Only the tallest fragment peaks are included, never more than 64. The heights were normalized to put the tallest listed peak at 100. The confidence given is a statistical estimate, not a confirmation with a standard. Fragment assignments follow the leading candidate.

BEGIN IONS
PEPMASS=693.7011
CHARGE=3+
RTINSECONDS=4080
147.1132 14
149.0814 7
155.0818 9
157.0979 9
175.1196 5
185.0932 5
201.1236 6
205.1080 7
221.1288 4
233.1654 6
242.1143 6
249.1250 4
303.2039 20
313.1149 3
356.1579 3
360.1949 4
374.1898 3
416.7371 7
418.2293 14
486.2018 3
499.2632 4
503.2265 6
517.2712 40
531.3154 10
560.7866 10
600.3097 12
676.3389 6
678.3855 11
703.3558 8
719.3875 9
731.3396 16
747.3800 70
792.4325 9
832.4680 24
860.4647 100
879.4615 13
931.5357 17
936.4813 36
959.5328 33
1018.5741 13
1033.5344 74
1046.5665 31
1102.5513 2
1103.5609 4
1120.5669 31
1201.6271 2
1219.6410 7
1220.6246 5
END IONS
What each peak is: 147.11 y1, 303.20 y3, 418.23 y4, 531.32 y5, 678.39 y6, 792.43 y7, 879.46 y8, 936.48 y9, 1033.53 y10, 517.27 y10^2+, 1120.57 y11, 560.79 y11^2+, 1219.64 y12, 499.26 b4, 600.31 b5, 747.38 b6, 374.19 b6^2+, 860.46 b7, 959.53 b8, 1046.57 b9, 1102.55 y11-H2O, 1201.63 y12-H2O, 719.39 a6, 832.47 a7, 931.54 a8, 1018.57 a9, 155.08 PG internal, 157.10 GV internal, 185.09 SP internal, 201.12 VT internal, 221.13 TF-CO internal, 242.11 SPG internal, 249.13 TF internal, 356.16 PGSN internal, 503.23 PGSNF internal
Candidate sequences:
- NERVTFIVSPGSNFIDGVK (0.99)
Molecular formula: C93H147N25O29
Monoisotopic mass: 2078.0797 Da
Bonds covered: 14 of 18
Protein: Glideosome-associated protein 50 (GAP50, Q8I2X3)
Taxon: Plasmodium falciparum

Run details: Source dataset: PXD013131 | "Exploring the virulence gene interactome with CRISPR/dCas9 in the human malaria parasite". The material is from Plasmodium falciparum 3D7. Sample details: strain: 3D7. Enzyme: trypsin. MS2 spectra: HCD, acquired on Q Exactive HF-X.